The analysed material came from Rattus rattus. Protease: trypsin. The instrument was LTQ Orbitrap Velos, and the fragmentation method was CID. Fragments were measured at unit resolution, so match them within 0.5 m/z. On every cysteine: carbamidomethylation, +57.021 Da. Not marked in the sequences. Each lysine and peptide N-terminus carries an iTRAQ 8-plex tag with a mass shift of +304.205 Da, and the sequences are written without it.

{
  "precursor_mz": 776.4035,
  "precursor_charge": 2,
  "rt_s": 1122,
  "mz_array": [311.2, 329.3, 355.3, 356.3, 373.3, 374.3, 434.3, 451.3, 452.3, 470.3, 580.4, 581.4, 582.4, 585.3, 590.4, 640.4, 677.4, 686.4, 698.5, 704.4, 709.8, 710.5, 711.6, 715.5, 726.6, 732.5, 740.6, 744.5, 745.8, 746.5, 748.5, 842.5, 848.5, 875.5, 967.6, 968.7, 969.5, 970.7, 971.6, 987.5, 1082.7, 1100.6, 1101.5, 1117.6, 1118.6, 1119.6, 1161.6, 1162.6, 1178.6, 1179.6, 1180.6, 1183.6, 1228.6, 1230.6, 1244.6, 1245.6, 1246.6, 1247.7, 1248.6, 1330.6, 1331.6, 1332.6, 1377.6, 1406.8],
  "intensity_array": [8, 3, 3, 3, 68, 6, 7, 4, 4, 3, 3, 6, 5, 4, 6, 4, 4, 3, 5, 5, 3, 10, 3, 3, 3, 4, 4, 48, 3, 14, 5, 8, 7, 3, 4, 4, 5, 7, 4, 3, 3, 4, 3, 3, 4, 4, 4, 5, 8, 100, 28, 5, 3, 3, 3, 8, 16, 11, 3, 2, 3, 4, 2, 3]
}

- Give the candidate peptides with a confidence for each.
  EFETRPDPTR (firm, 99%)

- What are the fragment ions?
  y(3) (373.3); y(5) (585.3); y(7) (842.5); y(9) (1118.6); b(1) (434.3); b(2) (581.4); b(3) (710.5); b(5) (967.6); b(7) (1179.6); y(3)-H2O (355.3); y(3)-NH3 (356.3); y(4)-H2O (470.3); y(9)-H2O (1100.6); b(7)-H2O (1161.6); b(7)-NH3 (1162.6); y(3) isotope (374.3); b(3) isotope (711.6); b(7) isotope (1180.6)

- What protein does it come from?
  Myeloid differentiation primary response protein MyD88 (Myd88, Q6Y1S1, Rattus norvegicus), residues 63 to 72.

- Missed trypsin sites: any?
  There are none.

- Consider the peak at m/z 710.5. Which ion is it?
  m/z 710.5 is labelled b(3), which refers to the first 3 residues (EFE), charge 1+.

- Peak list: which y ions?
  y3, y5, y7 and y9.